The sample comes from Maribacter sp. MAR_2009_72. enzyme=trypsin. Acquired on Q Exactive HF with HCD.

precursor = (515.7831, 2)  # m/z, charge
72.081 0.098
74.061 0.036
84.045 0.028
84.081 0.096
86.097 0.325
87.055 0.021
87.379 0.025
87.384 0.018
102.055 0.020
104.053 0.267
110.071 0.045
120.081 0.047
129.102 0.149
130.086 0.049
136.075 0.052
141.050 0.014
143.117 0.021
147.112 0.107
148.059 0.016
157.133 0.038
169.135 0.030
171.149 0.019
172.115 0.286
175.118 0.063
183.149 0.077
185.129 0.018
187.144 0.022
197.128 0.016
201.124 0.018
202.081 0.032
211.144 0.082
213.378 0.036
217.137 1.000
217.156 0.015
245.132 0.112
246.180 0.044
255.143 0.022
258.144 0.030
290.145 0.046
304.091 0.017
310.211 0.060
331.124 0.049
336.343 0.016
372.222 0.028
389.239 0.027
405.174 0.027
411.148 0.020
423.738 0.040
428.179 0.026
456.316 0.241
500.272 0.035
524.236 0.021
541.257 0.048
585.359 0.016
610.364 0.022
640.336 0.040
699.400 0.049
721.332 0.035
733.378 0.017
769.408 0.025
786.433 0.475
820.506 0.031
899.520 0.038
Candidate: MISNEPLVK, probability 0.99
PTMs: none | Molecular formula: C45H79N11O14S | Calculated monoisotopic mass: 1029.5529 Da | Bond coverage: 7 of 8 | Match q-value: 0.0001 | Residues the ladder does not order: P6-L7
Ion assignments: 72.081 immonium V, 84.045 immonium E-H2O, 84.081 immonium K-NH3, 86.097 immonium L/I, 87.055 immonium N, 102.055 immonium E, 104.053 immonium M, 129.102 y(1)-H2O, 130.086 y(1)-NH3, 147.112 y(1), 183.149 int. PL-CO, 201.124 int. IS, 202.081 int. SN, 211.144 int. PL, 217.137 a(2), 245.132 b(2), 246.180 y(2), 310.211 int. PLV, 331.124 int. SNE, 428.179 int. SNEP, 456.316 y(4), 585.359 y(5), 699.400 y(6), 769.408 y(7)-NH3, 786.433 y(7), 899.520 y(8)